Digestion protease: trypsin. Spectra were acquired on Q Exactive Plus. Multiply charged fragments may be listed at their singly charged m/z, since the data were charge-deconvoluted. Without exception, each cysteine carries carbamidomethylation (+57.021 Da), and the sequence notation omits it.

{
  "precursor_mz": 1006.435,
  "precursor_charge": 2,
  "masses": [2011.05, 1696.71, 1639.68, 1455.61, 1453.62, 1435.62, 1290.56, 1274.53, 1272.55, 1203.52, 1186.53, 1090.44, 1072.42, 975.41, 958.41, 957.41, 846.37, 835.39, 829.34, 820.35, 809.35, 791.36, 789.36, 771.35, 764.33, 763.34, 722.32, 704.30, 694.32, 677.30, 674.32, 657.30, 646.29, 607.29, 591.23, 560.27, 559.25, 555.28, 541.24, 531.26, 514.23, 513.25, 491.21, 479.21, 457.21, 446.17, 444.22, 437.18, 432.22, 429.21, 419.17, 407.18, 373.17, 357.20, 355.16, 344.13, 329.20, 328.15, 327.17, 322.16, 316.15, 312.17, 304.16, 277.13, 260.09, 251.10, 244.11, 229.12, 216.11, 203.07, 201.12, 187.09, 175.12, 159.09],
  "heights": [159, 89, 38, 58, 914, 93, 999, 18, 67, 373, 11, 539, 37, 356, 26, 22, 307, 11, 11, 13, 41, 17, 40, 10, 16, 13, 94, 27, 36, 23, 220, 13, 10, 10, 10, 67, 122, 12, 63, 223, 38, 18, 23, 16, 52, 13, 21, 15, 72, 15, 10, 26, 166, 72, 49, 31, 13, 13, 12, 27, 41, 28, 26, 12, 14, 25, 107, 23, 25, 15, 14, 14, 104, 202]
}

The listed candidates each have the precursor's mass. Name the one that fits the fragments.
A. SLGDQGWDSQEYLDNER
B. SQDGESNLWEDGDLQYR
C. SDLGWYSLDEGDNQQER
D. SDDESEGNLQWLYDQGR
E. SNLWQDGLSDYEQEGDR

C: SDLGWYSLDEGDNQQER. Matched fragment ions of the b and y series: 6 for A, 1 for B, 19 for C, 2 for D and 1 for E.

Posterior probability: 0.99
Peak assignments: 175.12 y1 | 304.16 y2 | 432.22 y3 | 674.32 y5 | 789.36 y6 | 846.37 y7 | 975.41 y8 | 1090.44 y9 | 1203.52 y10 | 1290.56 y11 | 1453.62 y12 | 820.35 y13 2+ | 1696.71 y14 | 203.07 b2 | 316.15 b3 | 373.17 b4 | 559.25 b5 | 722.32 b6 | 809.35 b7 | 657.30 y5-NH3 | 829.34 y7-NH3 | 957.41 y8-H2O | 1272.55 y11-H2O | 1435.62 y12-H2O | 355.16 b4-H2O | 541.24 b5-H2O | 704.30 b6-H2O | 531.26 a5 | 694.32 a6 | 201.12 internal SL | 216.11 internal GW-CO | 229.12 internal DL | 244.11 internal GW | 251.10 internal YS | 357.20 internal LGW | 407.18 internal GWY | 419.17 internal WYS-H2O | 437.18 internal WYS | 479.21 internal YSLD | 159.09 Imm-W | 958.41 y8-H2O M+1